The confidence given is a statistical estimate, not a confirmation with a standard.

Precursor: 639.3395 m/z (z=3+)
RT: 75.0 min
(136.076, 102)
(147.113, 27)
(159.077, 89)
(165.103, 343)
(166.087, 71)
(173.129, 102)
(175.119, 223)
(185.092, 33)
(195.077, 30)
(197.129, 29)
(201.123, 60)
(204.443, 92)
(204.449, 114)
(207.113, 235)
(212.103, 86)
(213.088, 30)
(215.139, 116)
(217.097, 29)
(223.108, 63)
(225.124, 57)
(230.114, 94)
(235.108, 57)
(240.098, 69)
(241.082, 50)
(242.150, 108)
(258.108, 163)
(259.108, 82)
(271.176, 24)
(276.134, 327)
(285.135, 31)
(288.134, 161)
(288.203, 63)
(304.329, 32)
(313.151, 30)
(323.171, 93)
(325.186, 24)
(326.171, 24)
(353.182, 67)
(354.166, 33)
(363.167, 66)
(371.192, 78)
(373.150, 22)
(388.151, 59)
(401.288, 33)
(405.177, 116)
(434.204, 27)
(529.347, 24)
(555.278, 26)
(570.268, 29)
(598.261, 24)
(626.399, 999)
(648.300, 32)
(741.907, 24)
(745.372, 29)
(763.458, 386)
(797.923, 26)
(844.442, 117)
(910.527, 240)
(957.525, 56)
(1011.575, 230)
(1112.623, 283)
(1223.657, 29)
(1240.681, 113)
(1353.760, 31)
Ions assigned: 175.119 is y_1 +R, 288.203 is y_2 +L, 401.288 is y_3 +I, 529.347 is y_4 +Q, 626.399 is y_5 +P, 763.458 is y_6 +H, 910.527 is y_7 +F, 1011.575 is y_8 +T, 1112.623 is y_9 +T, 1240.681 is y_10 +Q, 1353.760 is y_11 +I, 741.907 is y_12^2+ +E, 159.077 is b_2 +AS, 434.204 is b_4 +FQ, 271.176 is y_2-NH3, 1223.657 is y_10-NH3, 288.134 is b_3-H2O, 207.113 is int(SF-CO), 212.103 is int(QT-H2O), 217.097 is int(SF-H2O), 230.114 is int(QT), 235.108 is int(SF), 240.098 is int(QE-H2O), 242.150 is int(IQ), 258.108 is int(QE), 276.134 is int(FQ), 285.135 is int(FH), 353.182 is int(QEI-H2O), 363.167 is int(SFQ), 371.192 is int(QEI), 405.177 is int(FQE)
Candidate: ASFQEIQTTFHPQILR
Confidence: secure, 99%
Mods: none
Mass error: +0.8 ppm
Cleavages seen: 13 of 15
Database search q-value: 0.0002
Residues whose order the peaks leave open: A1-S2, F3-Q4

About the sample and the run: Digestion was done with trypsin. The instrument in this experiment was Q Exactive.